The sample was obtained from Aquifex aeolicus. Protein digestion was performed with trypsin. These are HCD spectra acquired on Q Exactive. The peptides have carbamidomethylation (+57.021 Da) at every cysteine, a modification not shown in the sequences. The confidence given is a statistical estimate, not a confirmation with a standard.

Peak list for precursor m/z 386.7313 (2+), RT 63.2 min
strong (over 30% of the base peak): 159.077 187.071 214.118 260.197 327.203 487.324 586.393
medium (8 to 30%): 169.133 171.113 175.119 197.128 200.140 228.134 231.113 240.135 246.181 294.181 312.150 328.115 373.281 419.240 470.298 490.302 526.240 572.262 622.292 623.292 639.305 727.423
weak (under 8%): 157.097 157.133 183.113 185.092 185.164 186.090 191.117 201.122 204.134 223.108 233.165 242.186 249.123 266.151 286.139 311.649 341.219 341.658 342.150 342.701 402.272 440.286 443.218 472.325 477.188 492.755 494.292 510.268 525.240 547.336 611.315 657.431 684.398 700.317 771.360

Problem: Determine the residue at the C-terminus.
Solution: Residue: lysine (K).

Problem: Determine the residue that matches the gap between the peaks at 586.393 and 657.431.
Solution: A difference of 71.038 is observed; it matches alanine (A), residue mass 71.037.

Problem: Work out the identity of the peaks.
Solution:
  260.197 y2 +LK
  373.281 y3 +I
  487.324 y4 +N
  586.393 y5 +V
  657.431 y6 +A
  187.071 b2 +DA
  286.139 b3 +V
  242.186 y2-18
  470.298 y4-17
  159.077 a2
  327.203 internal VNI
  341.219 internal NIL
  440.286 internal VNIL

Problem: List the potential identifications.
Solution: DAVNILK [very strong]

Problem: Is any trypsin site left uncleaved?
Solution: Missed cleavages: none.

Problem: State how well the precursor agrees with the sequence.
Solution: The deviation from the calculated m/z of 386.7318 is -1.3 ppm.

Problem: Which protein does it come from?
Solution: dTTP/UTP pyrophosphatase (aq_1718, O67613), residues 85 to 91.